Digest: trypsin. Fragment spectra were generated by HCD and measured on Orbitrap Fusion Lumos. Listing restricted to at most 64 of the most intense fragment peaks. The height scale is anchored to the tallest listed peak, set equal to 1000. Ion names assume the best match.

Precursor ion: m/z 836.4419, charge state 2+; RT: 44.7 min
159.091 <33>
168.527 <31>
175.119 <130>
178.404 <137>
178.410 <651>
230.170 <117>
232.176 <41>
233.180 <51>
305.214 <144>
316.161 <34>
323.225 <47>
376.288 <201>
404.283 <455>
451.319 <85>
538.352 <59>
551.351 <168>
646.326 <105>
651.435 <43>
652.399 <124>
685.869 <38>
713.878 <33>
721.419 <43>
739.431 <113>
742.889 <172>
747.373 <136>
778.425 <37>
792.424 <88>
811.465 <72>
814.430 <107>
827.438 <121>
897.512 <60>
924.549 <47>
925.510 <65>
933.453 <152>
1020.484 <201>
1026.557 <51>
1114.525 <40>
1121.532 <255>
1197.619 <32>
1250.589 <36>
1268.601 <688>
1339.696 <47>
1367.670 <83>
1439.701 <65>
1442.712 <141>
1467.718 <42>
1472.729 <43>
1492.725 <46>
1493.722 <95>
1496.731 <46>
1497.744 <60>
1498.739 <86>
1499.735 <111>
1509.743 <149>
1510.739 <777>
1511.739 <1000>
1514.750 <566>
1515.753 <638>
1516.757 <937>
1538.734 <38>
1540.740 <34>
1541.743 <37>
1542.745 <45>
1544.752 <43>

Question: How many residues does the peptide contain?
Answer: A total of 14 residues.

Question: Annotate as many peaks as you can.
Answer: y_1+ 175.12 | y_8+ 646.33 | y_9+ 747.37 | y_10+ 933.45 | y_11+ 1020.48 | y_12+ 1121.53 | y_13+ 1268.60 | b_1+ 404.28 | b_2+ 551.35 | b_3+ 652.40 | b_4+ 739.43 | b_5+ 925.51 | b_6+ 1026.56 | b_9+ 1197.62 | b_11+ 1339.70 | y_3-NH3+ 316.16 | y_13-H2O+ 1250.59 | b_4-H2O+ 721.42 | a_1+ 376.29 | a_5+ 897.51 | precursor-H2O++ 827.44 | W immonium 159.09 | intact tag 305.21

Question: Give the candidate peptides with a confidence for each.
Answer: [TMTpro]-VFTSWTGGGAAASR (99%)